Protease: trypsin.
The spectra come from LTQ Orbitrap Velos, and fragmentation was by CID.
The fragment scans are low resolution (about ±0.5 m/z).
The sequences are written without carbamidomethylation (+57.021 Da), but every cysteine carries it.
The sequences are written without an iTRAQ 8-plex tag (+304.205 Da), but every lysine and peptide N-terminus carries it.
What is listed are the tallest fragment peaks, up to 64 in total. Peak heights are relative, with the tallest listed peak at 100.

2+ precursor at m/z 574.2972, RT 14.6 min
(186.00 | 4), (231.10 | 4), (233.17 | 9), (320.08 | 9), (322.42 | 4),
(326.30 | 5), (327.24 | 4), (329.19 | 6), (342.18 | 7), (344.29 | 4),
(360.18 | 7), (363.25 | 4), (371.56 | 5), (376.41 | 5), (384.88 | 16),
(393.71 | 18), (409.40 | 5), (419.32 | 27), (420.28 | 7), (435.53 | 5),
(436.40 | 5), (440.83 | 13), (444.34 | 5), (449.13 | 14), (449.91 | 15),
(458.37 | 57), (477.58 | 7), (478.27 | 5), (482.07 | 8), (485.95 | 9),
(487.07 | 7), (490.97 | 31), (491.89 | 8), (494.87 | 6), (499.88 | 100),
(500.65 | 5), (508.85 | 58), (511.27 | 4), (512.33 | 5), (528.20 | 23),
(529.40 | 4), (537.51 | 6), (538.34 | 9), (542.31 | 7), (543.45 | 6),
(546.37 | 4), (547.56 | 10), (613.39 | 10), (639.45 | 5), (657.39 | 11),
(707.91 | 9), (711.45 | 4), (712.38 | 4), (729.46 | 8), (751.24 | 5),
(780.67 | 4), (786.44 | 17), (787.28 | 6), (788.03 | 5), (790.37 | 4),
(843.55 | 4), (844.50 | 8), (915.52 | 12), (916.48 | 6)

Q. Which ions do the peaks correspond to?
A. 233.17 [y2 +TL], 729.46 [y6], 419.32 [b1 +N], 657.39 [b3 +HT], 786.44 [b4 +E], 393.71 [b4++], 915.52 [b5 +E], 458.37 [b5++], 508.85 [b6++ +T], 344.29 [y3-H2O], 711.45 [y6-H2O], 538.34 [b2-H2O], 639.45 [b3-H2O], 499.88 [b6-H2O++], 420.28 [b1 13C], 787.28 [b4 13C], 916.48 [b5 13C]

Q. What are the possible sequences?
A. NHTEETL
Estimated confidence: 0.90
Alternatives: n/a

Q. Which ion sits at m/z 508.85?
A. Ion b6++ is the peak at m/z 508.85: the first 6 residues (NHTEET), charge 2+.